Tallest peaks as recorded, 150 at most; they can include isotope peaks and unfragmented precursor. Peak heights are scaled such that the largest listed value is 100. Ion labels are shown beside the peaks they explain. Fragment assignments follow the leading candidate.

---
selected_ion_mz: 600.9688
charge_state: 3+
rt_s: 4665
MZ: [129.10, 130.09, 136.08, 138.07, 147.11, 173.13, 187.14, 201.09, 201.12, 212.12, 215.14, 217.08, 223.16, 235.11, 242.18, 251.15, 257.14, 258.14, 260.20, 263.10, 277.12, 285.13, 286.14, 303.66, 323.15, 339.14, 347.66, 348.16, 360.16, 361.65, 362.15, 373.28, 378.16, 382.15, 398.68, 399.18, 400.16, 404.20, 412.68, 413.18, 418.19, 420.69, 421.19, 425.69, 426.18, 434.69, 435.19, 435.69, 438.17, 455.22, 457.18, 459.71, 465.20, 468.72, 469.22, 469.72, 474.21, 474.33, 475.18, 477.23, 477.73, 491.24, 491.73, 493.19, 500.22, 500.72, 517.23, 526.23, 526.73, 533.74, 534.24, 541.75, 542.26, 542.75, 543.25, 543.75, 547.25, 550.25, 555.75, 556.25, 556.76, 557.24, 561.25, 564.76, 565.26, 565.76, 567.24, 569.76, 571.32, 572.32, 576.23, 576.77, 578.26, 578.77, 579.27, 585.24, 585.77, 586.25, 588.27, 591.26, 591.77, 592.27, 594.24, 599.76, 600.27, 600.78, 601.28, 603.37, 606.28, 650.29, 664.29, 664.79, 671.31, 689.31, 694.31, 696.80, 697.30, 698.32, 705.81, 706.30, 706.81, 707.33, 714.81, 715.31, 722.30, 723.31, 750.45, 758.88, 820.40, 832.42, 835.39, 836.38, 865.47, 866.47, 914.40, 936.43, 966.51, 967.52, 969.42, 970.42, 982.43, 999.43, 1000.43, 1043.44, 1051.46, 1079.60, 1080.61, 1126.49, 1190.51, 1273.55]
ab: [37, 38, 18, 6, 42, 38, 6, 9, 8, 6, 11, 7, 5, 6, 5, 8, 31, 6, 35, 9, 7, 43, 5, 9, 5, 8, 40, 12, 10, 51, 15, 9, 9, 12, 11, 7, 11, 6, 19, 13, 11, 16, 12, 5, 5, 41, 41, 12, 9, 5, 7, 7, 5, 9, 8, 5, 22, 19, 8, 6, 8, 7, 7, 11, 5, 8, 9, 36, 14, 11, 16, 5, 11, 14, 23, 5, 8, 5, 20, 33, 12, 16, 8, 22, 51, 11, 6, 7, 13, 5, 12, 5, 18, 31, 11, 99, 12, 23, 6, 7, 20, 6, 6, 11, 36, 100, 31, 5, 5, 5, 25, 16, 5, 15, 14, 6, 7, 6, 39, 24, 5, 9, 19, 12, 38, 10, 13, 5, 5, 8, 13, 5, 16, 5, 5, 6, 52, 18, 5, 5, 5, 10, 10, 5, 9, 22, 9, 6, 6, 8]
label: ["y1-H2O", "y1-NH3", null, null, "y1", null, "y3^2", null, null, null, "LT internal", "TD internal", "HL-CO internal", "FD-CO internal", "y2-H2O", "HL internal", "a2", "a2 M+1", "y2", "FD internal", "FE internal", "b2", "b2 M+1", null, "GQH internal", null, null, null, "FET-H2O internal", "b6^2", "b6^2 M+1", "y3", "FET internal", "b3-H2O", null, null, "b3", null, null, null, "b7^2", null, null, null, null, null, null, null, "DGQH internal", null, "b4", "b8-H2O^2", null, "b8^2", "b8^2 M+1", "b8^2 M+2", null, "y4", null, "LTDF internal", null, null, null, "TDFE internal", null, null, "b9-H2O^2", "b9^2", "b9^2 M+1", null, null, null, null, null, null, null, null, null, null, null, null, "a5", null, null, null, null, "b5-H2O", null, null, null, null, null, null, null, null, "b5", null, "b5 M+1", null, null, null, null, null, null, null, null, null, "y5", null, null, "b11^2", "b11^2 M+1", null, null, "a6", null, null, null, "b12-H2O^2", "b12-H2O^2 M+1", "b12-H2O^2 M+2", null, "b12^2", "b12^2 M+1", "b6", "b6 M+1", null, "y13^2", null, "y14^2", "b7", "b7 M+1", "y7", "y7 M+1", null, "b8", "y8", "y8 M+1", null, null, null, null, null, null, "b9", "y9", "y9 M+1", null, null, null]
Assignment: HFDGQHLTDFETLLK (prob. 99%)
Modifications: none
Chemical formula: C82H121N21O25
Share of listed intensity explained: 49%
Backbone bonds with an ion: 14 of 14
Taxon: Streptococcus mutans

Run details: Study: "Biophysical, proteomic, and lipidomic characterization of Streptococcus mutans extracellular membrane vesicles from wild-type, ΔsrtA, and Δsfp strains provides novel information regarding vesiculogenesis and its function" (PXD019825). The sample originates from Streptococcus mutans serotype C. Sample details: material: cytoplasmic membrane; medium: Terleckyj defined medium; genotype: wild type. For digestion, trypsin was used. What were the spectra measured on? Q Exactive HF.